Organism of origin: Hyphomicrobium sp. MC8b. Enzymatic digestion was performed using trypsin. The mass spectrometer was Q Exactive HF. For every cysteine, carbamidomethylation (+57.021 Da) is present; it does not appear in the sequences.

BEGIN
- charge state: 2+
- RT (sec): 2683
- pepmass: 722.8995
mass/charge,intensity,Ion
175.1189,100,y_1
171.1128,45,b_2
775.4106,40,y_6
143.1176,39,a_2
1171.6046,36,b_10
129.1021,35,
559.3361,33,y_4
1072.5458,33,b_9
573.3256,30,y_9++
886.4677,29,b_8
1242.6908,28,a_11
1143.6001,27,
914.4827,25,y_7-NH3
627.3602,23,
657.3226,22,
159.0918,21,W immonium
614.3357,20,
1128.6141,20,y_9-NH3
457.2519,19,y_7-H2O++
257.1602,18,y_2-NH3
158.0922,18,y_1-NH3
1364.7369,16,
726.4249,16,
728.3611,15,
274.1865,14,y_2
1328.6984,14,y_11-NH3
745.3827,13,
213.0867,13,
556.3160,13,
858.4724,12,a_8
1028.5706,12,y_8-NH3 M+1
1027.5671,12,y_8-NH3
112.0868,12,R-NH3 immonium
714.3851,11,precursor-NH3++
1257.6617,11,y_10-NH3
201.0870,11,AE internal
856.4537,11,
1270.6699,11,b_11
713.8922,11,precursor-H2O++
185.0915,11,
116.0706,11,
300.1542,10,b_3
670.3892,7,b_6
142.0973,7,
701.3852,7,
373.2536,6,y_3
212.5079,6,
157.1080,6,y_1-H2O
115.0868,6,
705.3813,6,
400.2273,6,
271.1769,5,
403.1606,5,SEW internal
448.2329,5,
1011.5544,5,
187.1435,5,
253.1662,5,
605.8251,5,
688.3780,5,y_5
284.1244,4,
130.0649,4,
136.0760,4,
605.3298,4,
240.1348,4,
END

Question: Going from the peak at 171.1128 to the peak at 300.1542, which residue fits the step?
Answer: The distance between the peaks is 129.0414, which fits the residue mass of glutamate (E), 129.0426.

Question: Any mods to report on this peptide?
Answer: No reportable modification.

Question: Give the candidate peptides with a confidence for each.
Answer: VAETLRSEWVVR, probability 0.99

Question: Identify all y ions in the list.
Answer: y1, y2, y3, y4, y5, y6 and y9.